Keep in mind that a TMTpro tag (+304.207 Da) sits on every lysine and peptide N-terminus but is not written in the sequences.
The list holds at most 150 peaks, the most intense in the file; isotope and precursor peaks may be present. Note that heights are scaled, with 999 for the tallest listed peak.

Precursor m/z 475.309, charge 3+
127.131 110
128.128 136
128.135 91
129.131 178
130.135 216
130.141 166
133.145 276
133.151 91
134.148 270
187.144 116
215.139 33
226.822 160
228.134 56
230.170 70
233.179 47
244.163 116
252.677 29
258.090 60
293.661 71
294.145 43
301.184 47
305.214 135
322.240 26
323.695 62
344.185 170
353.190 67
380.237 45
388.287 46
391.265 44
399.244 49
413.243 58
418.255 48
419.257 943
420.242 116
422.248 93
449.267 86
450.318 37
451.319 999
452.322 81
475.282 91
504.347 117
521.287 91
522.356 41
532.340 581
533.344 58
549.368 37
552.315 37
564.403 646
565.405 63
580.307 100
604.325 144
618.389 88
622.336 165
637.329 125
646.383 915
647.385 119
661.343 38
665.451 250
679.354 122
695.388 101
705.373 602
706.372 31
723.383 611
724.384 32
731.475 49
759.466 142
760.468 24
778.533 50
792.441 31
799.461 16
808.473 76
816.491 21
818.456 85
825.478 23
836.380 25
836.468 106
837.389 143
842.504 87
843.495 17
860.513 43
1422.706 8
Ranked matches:
#1 NINLTLK | 0.99
Modified residues: only the fixed ones; Monoisotopic mass: 1422.9055 Da; Explained intensity: 62%; Bond coverage: 6 of 6; Source protein: Succinate dehydrogenase subunit B (sdhB, Q6MRP9); Residues: 5-11; Protein's organism: Bdellovibrio bacteriovorus; Observed mass: 1422.905 Da; Residues whose order the peaks leave open: none
Peak labels: y1 451.32 | y2 564.40 | y3 665.45 | y4 778.53 | b1 419.26 | b2 532.34 | b3 646.38 | b4 759.47 | b5 860.51 | b5-18 842.50 | b5-17 843.50 | a1 391.27 | a2 504.35 | a3 618.39 | a4 731.48 | int(LT-28) 187.14 | int(LT) 215.14 | int(IN) 228.13 | whole tag 305.21 | reporter 127.13 | reporter 128.13 | reporter 128.14 | reporter 129.13 | reporter 130.14 | reporter 130.14 | reporter 133.15 | reporter 133.15 | reporter 134.15 | y1 isotope 452.32 | b2 isotope 533.34 | y2 isotope 565.41 | b3 isotope 647.39 | b4 isotope 760.47

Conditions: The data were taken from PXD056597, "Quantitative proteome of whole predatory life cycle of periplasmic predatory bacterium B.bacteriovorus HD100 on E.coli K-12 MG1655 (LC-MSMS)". In terms of species, the sample is from Bdellovibrio bacteriovorus HD100. Sample details: strain: HD100 and K-12 MG1655; material: cell pellet; genotype: wild type; medium: Ca/HEPES buffer. Digestion protease: trypsin. The mass spectrometer was Orbitrap Fusion Lumos.